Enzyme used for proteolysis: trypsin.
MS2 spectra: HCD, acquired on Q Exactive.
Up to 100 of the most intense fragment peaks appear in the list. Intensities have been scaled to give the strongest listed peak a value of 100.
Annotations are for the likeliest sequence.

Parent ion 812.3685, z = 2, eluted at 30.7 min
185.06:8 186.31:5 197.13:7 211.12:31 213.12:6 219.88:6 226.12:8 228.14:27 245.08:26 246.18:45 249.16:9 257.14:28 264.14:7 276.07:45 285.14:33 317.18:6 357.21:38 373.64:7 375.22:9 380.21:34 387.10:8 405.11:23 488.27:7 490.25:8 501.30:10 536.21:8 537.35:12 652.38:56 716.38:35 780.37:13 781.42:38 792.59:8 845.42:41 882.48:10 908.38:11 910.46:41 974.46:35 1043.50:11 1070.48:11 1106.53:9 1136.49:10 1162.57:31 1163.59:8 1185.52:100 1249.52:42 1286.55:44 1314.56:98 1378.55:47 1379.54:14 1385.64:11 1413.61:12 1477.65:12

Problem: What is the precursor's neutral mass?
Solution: 1622.722 Da, i.e. (m/z − 1.00728) × 2.

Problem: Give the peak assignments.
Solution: 211.12 (b2-17), 228.14 (b2), 246.18 (y2), 357.21 (y3-18), 375.22 (y3), 405.11 (int(EC(cam)D)), 488.27 (b4), 490.25 (y4), 537.35 (b5-64), 652.38 (b6-64), 716.38 (b6), 780.37 (parent-64(2+)), 781.42 (b7-64), 845.42 (b7), 908.38 (y7), 910.46 (b8-64), 974.46 (b8), 1136.49 (y9), 1185.52 (b10-64), 1249.52 (b10), 1314.56 (b11-64), 1378.55 (b11), 1477.65 (b12)

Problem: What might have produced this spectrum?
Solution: ARLM(ox)LDEEC(cam)DEVK - 99%

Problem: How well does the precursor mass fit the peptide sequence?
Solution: A theoretical m/z of 812.3713 puts the error at -3.4 ppm.

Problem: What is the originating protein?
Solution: Cilia- and flagella-associated protein 45 (LMXM_10_1150, E9ANC5), residues 117 to 129.

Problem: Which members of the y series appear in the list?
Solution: y2, y3, y4, y7 and y9.

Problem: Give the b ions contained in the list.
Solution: b2, b4, b6, b7, b8, b10, b11 and b12.